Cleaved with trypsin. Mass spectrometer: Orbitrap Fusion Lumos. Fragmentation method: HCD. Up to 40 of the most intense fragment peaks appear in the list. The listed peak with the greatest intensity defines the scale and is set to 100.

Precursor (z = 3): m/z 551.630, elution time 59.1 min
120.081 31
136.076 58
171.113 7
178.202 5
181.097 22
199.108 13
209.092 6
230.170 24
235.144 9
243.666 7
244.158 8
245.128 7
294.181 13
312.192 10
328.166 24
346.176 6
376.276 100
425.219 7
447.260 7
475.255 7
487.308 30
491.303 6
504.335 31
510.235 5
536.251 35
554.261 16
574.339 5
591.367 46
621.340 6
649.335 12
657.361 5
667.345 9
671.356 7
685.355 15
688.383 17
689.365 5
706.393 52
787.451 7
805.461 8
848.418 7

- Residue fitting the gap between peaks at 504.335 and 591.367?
  The gap equals 87.032 and corresponds to serine (S), which has a residue mass of 87.032.

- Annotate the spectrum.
  - 376.276: y1 +K(tmt)
- 504.335: y2 +Q
- 591.367: y3 +S
- 706.393: y4 +D
- 805.461: y5 +V
- 685.355: b6
- 848.418: b7 +Y
- 487.308: y2-NH3
- 244.158: y2-NH3(2+)
- 574.339: y3-NH3
- 688.383: y4-H2O
- 689.365: y4-NH3
- 787.451: y5-H2O
- 209.092: b2-H2O
- 554.261: b5-H2O
- 667.345: b6-H2O
- 199.108: a2
- 346.176: a3
- 657.361: a6
- 245.128: internal-PF
- 294.181: internal-PTI-H2O
- 312.192: internal-PTI
- 475.255: internal-PTIY
- 120.081: Imm-F
- 136.076: Imm-Y
- 230.170: tag ion

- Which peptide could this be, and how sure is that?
  EPFPTIYVDSQK(tmt), probability 0.99

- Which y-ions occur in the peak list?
  y1, y2, y3, y4 and y5.

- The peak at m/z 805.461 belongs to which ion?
  Peak at m/z 805.461, assigned y5: the last 5 residues (VDSQK), charge 1+.

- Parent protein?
  Asparagine--tRNA ligase, cytoplasmic (Nars1, Q8BP47), residues 50 to 61.